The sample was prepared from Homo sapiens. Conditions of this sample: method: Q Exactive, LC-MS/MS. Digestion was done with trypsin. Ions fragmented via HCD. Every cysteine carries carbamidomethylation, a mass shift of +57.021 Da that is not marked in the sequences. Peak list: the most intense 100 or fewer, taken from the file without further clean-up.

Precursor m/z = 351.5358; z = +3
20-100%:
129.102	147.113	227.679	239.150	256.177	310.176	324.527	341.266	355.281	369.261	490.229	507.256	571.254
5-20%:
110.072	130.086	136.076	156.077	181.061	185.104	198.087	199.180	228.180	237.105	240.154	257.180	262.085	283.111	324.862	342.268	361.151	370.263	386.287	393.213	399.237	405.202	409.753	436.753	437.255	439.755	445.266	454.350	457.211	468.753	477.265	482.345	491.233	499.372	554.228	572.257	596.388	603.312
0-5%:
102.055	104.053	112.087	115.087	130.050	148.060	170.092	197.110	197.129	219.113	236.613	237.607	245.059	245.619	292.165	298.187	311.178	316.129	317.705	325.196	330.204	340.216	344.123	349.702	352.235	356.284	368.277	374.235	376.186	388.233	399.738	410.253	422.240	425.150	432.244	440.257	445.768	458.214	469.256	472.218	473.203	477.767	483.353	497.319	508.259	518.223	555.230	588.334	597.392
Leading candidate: VRIINM[Oxidation]YK
Confidence in the match: firm, 99%
Formula: C47H81N13O12S; Protein: Aldehyde oxidase (AOX1, Q06278); Neutral mass: 1051.586 Da
Annotated peaks: 104.05 imm. M, 112.09 imm. R-NH3, 129.10 y1-H2O, 130.09 y1-NH3, 136.08 imm. Y, 147.11 y1, 239.15 b2-NH3, 240.15 b2-NH3 13C, 256.18 b2, 257.18 b2 13C, 262.09 internal NM[Oxidation], 292.17 y2-H2O, 310.18 y2, 311.18 y2 13C, 330.20 prec-CH4SO 3+, 341.27 a3, 342.27 a3 13C, 369.26 b3, 370.26 b3 13C, 393.21 y3-CH4SO, 425.15 internal NM[Oxidation]Y, 445.27 y7-CH4SO 2+, 445.77 y7-CH4SO 2+ 13C, 454.35 a4, 457.21 y3, 458.21 y3 13C, 468.75 y7-NH3 2+, 469.26 y7-NH3 2+ 13C, 477.27 y7 2+, 477.77 y7 2+ 13C, 482.35 b4, 483.35 b4 13C, 497.32 internal RIIN, 507.26 y4-CH4SO, 508.26 y4-CH4SO 13C, 554.23 y4-NH3, 555.23 y4-NH3 13C, 571.25 y4, 572.26 y4 13C, 596.39 b5, 597.39 b5 13C